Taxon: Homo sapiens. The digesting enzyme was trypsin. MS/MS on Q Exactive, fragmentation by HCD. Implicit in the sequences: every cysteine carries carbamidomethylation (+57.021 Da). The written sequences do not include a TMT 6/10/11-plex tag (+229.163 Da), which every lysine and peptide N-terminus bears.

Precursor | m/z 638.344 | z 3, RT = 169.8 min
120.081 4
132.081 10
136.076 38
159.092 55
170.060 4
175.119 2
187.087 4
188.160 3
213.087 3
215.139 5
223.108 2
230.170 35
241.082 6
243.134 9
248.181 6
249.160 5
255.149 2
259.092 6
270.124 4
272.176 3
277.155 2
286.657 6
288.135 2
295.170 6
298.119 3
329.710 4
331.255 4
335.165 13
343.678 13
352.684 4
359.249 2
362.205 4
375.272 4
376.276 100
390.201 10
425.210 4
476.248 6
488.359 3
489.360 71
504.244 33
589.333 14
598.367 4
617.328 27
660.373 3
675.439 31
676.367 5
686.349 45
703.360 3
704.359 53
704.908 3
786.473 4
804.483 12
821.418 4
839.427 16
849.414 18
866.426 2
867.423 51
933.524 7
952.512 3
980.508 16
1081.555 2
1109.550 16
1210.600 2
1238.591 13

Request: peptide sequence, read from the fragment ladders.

Precursor: m/z 638.344; charge: 3+; neutral mass: 1912.010 Da.

y series read C-terminus first; origin at water plus a proton (19.018):
y1 376.276: +357.258 = K(+229.16)
y2 489.360: +113.084 = L/I
y3 675.439: +186.079 = W
y4 804.483: +129.044 = E
y5 933.524: +129.041 = E
MH+ exceeds the last y ion by 979.49, corresponding to a stretch that the mass alone does not identify

Series: b; read from: N-terminus; start: a proton (1.007):
b1 390.201: +389.194 = C(+57.02) with the terminal +229.16
b2 504.244: +114.043 = N
b3 617.328: +113.084 = L/I
b4 704.359: +87.031 = S
b5 867.423: +163.064 = Y
b6 980.508: +113.085 = L/I
b7 1109.550: +129.042 = E
b8 1238.591: +129.041 = E
Whole peptide (MH+, less water) minus the last b ion: 656.42 = a stretch that the mass alone does not identify

For the matched peptide, CNISYLEEWLK, the calculated mass is 1912.017 Da. The masses do not tell L from I, so that choice is not read from the ladders.

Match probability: 99%
Peak assignments: 136.076 Imm-Y | 159.092 Imm-W | 215.139 int LE-CO | 230.170 cleaved tag | 241.082 int EE-H2O | 243.134 int LE | 249.160 int YL-CO | 259.092 int EE | 277.155 int YL | 329.710 y3-NH3++ | 359.249 y1-NH3+ | 362.205 a1+ | 376.276 y1+ | 390.201 b1+ | 476.248 a2+ | 489.360 y2+ | 504.244 b2+ | 589.333 a3+ | 617.328 b3+ | 675.439 y3+ | 676.367 a4+ | 686.349 b4-H2O+ | 704.359 b4+ | 786.473 y4-H2O+ | 804.483 y4+ | 839.427 a5+ | 849.414 b5-H2O+ | 867.423 b5+ | 933.524 y5+ | 952.512 a6+ | 980.508 b6+ | 1081.555 a7+ | 1109.550 b7+ | 1210.600 a8+ | 1238.591 b8+